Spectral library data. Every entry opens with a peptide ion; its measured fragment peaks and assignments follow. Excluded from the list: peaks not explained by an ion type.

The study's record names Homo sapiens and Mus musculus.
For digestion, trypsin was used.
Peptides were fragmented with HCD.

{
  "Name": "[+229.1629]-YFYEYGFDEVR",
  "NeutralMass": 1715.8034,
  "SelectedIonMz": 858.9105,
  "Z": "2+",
  "mz_values": [120.080,136.075,158.092,175.118,230.169,257.160,274.187,365.237,393.233,403.229,512.307,540.299,675.366,703.363,832.403,885.407,1014.454,1052.484,1177.508,1314.576,1324.580],
  "intensity_values": [141,152,162,765,999,81,401,204,310,381,72,242,79,149,302,189,103,181,88,176,170],
  "ann": ["immonium F","immonium Y","y1-NH3+","y1+","cleaved tag","y2-NH3+","y2+","a1+","b1+","y3+","a2+","b2+","a3+","b3+","b4+","y7+","y8+","b6+","y9+","b8+","y10+"]
}
Certainty: 99%

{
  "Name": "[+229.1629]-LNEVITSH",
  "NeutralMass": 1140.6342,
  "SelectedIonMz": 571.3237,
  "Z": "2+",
  "mz_values": [110.071,156.076,197.128,215.139,225.098,230.170,243.108,244.091,315.259,326.145,343.161,343.254,344.156,429.301,457.238,457.297,558.344,562.319,586.339,657.412,668.387,685.406,770.496,798.490,871.540,881.527,899.536,958.569,968.556,986.563],
  "intensity_values": [341,999,23,14,256,167,404,17,54,30,31,118,170,15,26,105,124,33,855,148,13,874,52,394,31,112,171,41,75,65],
  "ann": ["immonium H","y1+","int(IT-H2O)","int(IT)","y2-H2O+","cleaved tag","y2+","int(NE)","a1+","y3-H2O+","int(NEV)","b1+","y3+","a2+","y4+","b2+","a3+","parent-H2O++","b3+","a4+","b4-NH3+","b4+","a5+","b5+","a6+","b6-H2O+","b6+","a7+","b7-H2O+","b7+"]
}
Certainty: 99%

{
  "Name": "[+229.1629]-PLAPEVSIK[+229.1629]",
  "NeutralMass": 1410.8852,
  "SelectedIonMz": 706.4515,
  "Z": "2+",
  "mz_values": [169.096,227.102,230.170,326.170,327.224,376.275,412.312,413.205,440.307,483.349,489.358,511.343,576.391,675.458,697.944,737.434,804.499,836.508,901.552,923.540,972.587,1085.683],
  "intensity_values": [22,55,999,34,33,379,214,28,502,123,91,450,153,94,28,77,30,38,296,29,65,20],
  "ann": ["int(AP)","int(PE)","cleaved tag","int(PEV)","b1+","y1+","a2+","int(PEVS)","b2+","a3+","y2+","b3+","y3+","y4+","parent-NH3++","b5+","y5+","b6+","y6+","b7+","y7+","y8+"]
}
Certainty: 99%

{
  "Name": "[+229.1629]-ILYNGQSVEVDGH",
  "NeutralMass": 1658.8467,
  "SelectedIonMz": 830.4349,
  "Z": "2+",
  "mz_values": [110.071,156.076,195.087,213.098,230.170,310.114,315.260,328.125,343.254,409.181,427.196,456.337,538.228,556.236,619.402,733.445,790.464,918.524,977.564,987.546,1005.552,1216.655,1233.660,1447.781],
  "intensity_values": [420,710,141,534,999,99,174,317,419,73,125,355,77,95,231,242,154,190,83,114,335,76,201,120],
  "ann": ["immonium H","y1+","y2-H2O+","y2+","cleaved tag","y3-H2O+","a1+","y3+","b1+","y4-H2O+","y4+","b2+","y5-H2O+","y5+","b3+","b4+","b5+","b6+","a7+","b7-H2O+","b7+","b9-NH3+","b9+","b11+"]
}
Certainty: 90%